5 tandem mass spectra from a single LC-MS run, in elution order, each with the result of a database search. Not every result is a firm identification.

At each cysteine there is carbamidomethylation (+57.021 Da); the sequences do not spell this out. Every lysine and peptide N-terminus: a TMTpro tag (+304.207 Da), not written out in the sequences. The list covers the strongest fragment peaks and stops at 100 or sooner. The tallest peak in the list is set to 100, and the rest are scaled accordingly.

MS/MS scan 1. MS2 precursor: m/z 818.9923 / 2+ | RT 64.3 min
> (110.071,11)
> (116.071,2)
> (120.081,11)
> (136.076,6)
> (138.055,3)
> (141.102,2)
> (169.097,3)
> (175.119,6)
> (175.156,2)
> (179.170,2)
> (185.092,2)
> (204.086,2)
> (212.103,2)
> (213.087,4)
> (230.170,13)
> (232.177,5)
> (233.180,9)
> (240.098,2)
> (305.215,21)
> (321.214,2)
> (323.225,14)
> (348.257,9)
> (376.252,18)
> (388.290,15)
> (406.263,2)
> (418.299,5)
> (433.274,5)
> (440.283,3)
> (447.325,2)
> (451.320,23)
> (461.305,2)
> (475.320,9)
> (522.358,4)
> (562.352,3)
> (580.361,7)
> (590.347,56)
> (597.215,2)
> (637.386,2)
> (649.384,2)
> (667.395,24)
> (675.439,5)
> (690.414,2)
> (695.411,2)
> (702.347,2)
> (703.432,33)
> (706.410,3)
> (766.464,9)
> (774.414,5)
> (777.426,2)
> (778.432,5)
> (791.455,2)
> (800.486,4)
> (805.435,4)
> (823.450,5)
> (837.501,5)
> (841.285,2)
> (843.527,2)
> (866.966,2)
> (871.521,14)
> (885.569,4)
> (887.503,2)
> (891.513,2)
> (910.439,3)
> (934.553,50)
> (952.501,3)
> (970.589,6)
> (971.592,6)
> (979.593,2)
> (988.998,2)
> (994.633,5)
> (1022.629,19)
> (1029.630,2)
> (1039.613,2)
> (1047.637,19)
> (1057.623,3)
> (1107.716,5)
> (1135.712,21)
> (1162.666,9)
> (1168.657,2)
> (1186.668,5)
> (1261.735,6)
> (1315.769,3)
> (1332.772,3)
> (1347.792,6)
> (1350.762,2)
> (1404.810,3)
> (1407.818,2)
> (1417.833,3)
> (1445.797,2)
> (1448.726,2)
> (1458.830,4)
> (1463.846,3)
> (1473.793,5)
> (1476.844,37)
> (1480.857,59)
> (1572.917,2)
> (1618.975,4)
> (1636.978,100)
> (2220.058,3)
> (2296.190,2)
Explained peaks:
m/z 451.320: y1 +K
m/z 580.361: y2 +E
m/z 667.395: y3 +S
m/z 766.464: y4 +V
m/z 837.501: y5 +A
m/z 934.553: y6 +P
m/z 1047.637: y7 +L
m/z 1162.666: y8 +D
m/z 1261.735: y9 +V
m/z 376.252: b1 +A
m/z 475.320: b2 +V
m/z 590.347: b3 +D
m/z 703.432: b4 +L
m/z 800.486: b5 +P
m/z 871.521: b6 +A
m/z 970.589: b7 +V
m/z 1057.623: b8 +S
m/z 1186.668: b9 +E
m/z 649.384: y3-H2O
m/z 1029.630: y7-H2O
m/z 1039.613: b8-H2O
m/z 1168.657: b9-H2O
m/z 348.257: a1
m/z 447.325: a2
m/z 562.352: a3
m/z 675.439: a4
m/z 843.527: a6
m/z 1636.978: precursor
m/z 305.215: tag ion
m/z 971.592: b7+i
Rank 1: AVDLPAVSEK
Assignment confidence: 0.99
Precursor error: +0.5 ppm | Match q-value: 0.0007

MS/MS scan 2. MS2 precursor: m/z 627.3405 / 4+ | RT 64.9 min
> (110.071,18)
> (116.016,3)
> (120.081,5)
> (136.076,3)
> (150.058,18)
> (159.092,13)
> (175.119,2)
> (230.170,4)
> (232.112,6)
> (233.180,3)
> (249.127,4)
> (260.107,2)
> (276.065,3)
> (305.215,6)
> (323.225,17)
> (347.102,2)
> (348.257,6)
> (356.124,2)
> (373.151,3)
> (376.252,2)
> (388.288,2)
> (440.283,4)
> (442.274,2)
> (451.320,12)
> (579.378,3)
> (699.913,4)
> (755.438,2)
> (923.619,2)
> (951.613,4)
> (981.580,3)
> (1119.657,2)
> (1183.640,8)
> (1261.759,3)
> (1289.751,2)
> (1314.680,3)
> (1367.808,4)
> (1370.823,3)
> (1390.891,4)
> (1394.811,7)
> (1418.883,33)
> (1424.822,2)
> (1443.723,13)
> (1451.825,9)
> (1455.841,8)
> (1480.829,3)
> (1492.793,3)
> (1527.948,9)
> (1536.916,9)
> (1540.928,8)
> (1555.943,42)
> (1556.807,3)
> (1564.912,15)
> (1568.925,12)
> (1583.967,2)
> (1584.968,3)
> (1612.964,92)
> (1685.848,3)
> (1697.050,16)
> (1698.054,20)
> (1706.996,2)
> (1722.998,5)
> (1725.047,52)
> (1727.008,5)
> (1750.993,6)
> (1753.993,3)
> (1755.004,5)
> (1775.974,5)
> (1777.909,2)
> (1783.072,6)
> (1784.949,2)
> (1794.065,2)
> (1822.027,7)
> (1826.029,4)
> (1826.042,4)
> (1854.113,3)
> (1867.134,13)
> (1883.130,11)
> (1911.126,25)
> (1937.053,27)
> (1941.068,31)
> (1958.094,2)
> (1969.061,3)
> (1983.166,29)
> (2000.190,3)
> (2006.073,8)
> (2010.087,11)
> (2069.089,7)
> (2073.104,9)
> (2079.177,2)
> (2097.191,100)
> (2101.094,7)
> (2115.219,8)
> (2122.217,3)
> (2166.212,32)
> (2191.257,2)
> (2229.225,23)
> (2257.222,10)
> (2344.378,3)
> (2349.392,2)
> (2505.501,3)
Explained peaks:
m/z 451.320: y1 +K
m/z 579.378: y2 +Q
m/z 981.580: b6
m/z 1183.640: b8 +SD
m/z 1314.680: b9 +M
m/z 1443.723: b10 +E
m/z 1556.807: b11 +L
m/z 1685.848: b12 +E
m/z 110.071: H immonium
m/z 305.215: tag ion
Rank 1: LLGHQQSDMELEIQ(deam)QK
Assignment confidence: 0.40
Next best: another sequence or form 0.60

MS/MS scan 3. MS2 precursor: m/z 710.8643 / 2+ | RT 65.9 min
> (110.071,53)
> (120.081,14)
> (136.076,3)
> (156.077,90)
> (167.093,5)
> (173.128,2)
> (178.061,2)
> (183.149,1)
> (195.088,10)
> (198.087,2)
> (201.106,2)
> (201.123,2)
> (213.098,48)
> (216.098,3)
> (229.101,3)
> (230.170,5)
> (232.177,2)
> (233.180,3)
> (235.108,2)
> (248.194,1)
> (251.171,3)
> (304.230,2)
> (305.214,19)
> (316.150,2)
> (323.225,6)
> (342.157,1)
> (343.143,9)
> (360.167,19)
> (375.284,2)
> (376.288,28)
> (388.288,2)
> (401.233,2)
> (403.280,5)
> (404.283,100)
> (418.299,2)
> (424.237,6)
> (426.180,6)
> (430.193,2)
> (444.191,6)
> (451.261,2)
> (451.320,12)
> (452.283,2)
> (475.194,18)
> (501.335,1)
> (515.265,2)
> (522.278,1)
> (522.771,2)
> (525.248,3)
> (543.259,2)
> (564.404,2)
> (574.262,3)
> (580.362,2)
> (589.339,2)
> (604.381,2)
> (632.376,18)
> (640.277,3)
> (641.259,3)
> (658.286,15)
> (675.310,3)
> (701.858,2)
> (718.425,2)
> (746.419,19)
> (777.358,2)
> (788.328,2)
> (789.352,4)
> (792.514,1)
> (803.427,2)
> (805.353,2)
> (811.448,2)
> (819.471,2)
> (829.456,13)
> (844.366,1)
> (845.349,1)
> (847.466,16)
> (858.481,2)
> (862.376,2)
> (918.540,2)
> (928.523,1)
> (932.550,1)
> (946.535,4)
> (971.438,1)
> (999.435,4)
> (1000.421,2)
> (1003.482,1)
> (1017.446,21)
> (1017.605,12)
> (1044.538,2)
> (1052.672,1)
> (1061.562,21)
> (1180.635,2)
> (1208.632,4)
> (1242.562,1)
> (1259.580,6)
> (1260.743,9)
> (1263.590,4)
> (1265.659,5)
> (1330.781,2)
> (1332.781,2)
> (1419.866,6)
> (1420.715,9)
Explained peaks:
m/z 156.077: y1 +H
m/z 213.098: y2 +G
m/z 360.167: y3 +F
m/z 475.194: y4 +D
m/z 574.262: y5 +V
m/z 675.310: y6 +T
m/z 789.352: y7 +N
m/z 1017.446: y9 +PM
m/z 404.283: b1 +V
m/z 501.335: b2 +P
m/z 632.376: b3 +M
m/z 746.419: b4 +N
m/z 847.466: b5 +T
m/z 946.535: b6 +V
m/z 1061.562: b7 +D
m/z 1208.632: b8 +F
m/z 1265.659: b9 +G
m/z 195.088: y2-H2O
m/z 342.157: y3-H2O
m/z 999.435: y9-H2O
m/z 1000.421: y9-NH3
m/z 829.456: b5-H2O
m/z 928.523: b6-H2O
m/z 1044.538: b7-NH3
m/z 376.288: a1
m/z 604.381: a3
m/z 718.425: a4
m/z 819.471: a5
m/z 918.540: a6
m/z 1180.635: a8
m/z 701.858: precursor-H2O^2
m/z 1420.715: precursor
m/z 173.128: TV-CO internal
m/z 198.087: NT-H2O internal
m/z 201.106: PM-CO internal
m/z 201.123: TV internal
m/z 216.098: NT internal
m/z 229.101: PM internal
m/z 316.150: TVD internal
m/z 343.143: PMN internal
m/z 430.193: NTVD internal
m/z 444.191: PMNT internal
m/z 543.259: PMNTV internal
m/z 658.286: PMNTVD internal
m/z 110.071: H immonium
m/z 120.081: F immonium
m/z 305.214: tag ion
Rank 1: VPMNTVDFGH
Assignment confidence: 0.99
Precursor error: -0.1 ppm | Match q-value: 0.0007 | Protein: Synaptotagmin-1 (Syt1, P21707)

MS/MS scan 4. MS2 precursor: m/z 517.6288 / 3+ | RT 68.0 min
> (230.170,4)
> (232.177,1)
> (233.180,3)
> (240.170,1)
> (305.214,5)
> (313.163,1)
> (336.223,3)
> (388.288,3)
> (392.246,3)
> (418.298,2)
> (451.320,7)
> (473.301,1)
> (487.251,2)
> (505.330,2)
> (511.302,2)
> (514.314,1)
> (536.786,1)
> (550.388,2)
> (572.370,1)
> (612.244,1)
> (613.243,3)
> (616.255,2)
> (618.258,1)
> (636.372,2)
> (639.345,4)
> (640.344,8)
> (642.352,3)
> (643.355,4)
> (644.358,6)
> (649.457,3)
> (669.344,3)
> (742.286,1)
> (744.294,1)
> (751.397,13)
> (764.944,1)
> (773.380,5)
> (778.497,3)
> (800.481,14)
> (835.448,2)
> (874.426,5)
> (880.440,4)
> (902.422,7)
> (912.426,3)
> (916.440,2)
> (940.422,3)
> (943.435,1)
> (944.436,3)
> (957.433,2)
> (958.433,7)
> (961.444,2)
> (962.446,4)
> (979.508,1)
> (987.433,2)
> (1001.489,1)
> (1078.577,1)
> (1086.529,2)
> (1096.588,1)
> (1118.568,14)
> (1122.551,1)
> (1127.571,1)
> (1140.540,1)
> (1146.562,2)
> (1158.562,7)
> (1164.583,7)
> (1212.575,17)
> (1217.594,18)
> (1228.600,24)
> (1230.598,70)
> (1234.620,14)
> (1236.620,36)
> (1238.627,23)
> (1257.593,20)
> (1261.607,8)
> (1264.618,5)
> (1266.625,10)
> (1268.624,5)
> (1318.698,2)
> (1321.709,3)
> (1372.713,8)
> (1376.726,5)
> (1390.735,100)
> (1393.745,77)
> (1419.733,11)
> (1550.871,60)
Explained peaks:
m/z 451.320: y1 +K
m/z 550.388: y2 +V
m/z 649.457: y3 +V
m/z 800.481: y4 +E(na)
m/z 392.246: b1 +S
m/z 505.330: b2 +L
m/z 636.372: b3 +M
m/z 751.397: b4 +D
m/z 902.422: b5 +E(na)
m/z 1001.489: b6 +V
m/z 874.426: a5
m/z 1550.871: precursor
m/z 305.214: tag ion
Rank 1: SLMDEVVK with a sodium ion in place of a proton (+21.982 Da); the site is not settled
Assignment confidence: 0.40
Next best: another sequence or form 0.60

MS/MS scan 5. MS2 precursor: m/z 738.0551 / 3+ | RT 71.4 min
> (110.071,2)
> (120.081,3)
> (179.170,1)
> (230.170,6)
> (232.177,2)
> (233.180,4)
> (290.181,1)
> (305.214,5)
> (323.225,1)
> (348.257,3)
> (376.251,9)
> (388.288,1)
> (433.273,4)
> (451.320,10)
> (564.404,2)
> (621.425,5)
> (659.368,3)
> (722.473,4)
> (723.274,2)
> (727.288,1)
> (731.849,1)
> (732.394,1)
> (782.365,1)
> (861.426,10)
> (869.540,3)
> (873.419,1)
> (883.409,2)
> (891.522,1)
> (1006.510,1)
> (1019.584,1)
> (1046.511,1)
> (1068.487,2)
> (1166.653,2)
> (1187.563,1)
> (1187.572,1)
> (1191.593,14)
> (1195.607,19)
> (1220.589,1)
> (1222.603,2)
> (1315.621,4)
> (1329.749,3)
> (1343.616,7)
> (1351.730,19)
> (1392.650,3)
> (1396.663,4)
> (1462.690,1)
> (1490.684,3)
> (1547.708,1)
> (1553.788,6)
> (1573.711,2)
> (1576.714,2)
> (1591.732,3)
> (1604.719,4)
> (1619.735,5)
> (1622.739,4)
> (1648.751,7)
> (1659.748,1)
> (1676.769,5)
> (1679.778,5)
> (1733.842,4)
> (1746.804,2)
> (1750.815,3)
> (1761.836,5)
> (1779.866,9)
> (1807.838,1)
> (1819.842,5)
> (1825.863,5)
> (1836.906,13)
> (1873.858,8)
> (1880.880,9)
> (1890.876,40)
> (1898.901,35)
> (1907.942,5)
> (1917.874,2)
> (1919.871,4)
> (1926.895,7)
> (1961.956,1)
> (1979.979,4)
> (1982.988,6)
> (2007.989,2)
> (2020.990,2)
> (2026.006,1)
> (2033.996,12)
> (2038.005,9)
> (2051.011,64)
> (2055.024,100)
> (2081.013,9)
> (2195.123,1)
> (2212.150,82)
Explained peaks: nothing assigned
Rank 1: unidentified

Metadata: The sample was sourced from Rattus norvegicus. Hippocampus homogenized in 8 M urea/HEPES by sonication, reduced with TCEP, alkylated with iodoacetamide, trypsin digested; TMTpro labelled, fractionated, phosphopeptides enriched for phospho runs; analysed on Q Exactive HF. Sample details: material: hippocampus; time: aged (70 weeks old at start); tmt mix: ethanol gavage and water gavage rats; fraction: 2. The digesting enzyme was trypsin. What were the spectra measured on? Q Exactive HF.